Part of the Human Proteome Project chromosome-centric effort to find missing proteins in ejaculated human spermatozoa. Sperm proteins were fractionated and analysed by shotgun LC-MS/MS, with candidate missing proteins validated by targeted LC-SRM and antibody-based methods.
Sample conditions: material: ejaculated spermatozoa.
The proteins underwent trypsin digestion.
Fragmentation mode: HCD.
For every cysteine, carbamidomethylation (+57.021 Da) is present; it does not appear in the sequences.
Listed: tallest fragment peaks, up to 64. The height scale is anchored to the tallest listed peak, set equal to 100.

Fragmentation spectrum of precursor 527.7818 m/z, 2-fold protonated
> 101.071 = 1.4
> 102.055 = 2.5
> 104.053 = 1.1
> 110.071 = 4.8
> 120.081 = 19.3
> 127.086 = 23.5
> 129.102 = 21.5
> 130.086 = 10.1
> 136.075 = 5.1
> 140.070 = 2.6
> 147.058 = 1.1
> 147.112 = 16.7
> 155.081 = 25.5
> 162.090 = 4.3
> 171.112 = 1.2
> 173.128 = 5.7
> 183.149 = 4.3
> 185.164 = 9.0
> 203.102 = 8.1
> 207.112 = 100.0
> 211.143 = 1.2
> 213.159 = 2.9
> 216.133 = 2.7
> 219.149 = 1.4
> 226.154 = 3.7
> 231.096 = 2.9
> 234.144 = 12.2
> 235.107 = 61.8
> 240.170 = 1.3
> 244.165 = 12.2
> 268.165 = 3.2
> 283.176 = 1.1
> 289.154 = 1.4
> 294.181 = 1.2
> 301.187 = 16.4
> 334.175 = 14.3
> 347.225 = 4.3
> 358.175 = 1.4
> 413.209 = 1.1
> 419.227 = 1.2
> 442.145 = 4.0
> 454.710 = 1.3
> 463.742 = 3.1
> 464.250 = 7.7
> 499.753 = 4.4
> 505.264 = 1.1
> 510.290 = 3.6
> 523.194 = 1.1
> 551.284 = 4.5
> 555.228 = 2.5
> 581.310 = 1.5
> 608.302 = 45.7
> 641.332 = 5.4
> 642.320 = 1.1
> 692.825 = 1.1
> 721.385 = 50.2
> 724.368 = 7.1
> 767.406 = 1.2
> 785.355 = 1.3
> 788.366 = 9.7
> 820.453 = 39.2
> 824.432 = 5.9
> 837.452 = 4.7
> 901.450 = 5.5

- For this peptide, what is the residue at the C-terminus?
  K, lysine.

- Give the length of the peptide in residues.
  Residues: 10.

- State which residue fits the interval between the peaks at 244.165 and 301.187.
  A difference of 57.022 is observed; it matches glycine (G), residue mass 57.021.

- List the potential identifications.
  SFVLGSYGPK
Estimated probability: 99%

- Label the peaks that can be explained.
  120.08 is immonium F, 127.09 is internal-GP-CO, 129.10 is y1-H2O, 130.09 is y1-NH3, 136.08 is immonium Y, 147.11 is y1, 155.08 is internal-GP, 171.11 is internal-LG, 185.16 is internal-VL-CO, 207.11 is a2, 213.16 is internal-VL, 226.15 is y2-H2O, 235.11 is b2, 244.17 is y2, 283.18 is y3-H2O, 301.19 is y3, 334.18 is b3, 464.25 is y4, 551.28 is y5, 608.30 is y6, 721.39 is y7, 820.45 is y8

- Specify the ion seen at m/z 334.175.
  The peak at m/z 334.175 comes from b3, that is, the first 3 residues (SFV), charge 1+.

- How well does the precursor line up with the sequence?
  The computed m/z is 527.7820; the error is therefore -0.4 ppm.